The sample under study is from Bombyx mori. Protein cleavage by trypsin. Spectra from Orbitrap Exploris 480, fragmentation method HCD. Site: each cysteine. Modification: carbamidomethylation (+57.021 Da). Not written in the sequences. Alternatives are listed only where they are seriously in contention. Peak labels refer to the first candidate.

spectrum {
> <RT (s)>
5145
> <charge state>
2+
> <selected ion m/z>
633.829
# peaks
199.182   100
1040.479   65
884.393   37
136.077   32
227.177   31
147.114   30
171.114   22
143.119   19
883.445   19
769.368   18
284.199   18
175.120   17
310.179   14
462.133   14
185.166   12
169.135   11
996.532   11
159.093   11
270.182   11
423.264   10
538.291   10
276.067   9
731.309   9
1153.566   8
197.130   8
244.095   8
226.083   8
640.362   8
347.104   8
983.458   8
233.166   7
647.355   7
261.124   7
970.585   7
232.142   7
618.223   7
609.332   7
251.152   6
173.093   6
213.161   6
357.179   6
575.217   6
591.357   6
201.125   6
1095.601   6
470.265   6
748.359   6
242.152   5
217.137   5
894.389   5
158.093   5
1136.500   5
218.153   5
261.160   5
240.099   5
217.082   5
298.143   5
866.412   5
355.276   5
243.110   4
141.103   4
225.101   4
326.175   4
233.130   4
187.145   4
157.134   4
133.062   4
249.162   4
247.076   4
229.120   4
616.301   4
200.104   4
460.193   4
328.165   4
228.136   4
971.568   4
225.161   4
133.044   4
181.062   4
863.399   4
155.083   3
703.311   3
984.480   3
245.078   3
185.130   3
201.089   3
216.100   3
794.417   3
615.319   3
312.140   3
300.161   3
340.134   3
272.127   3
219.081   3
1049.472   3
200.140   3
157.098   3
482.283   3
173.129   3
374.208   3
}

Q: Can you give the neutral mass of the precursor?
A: Applying (m/z − 1.00728) × 2 yields 1265.643 Da.

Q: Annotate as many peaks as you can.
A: 133.044 -> Imm-C(cam), 136.077 -> Imm-Y, 143.119 -> LG-CO internal, 147.114 -> y1, 157.098 -> GV internal, 171.114 -> LG internal, 199.182 -> a2, 201.125 -> DL-CO internal, 227.177 -> b2, 229.120 -> DL internal, 270.182 -> LGV internal, 272.127 -> GVD internal, 276.067 -> DC internal, 284.199 -> b3, 300.161 -> ADL internal, 310.179 -> y2, 347.104 -> DCA internal, 423.264 -> y3, 460.193 -> CADL internal, 462.133 -> DCAD internal, 538.291 -> y4, 609.332 -> y5, 769.368 -> y6, 884.393 -> y7, 983.458 -> y8, 1040.479 -> y9, 1153.566 -> y10

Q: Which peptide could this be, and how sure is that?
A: LLGVDCADLYK (0.99)

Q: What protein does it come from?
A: Myosin heavy chain, muscle (A0A8R2LWZ0), residues 387 to 397; the same sequence is also encoded elsewhere (other genes: 27).

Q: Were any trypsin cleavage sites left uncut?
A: Zero.

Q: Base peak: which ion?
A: m/z 199.182: a2, the first 2 residues (LL), charge 1+, minus CO.

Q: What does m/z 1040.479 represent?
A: m/z 1040.479 is assigned as y9, that is, the last 9 residues (GVDCADLYK), charge 1+.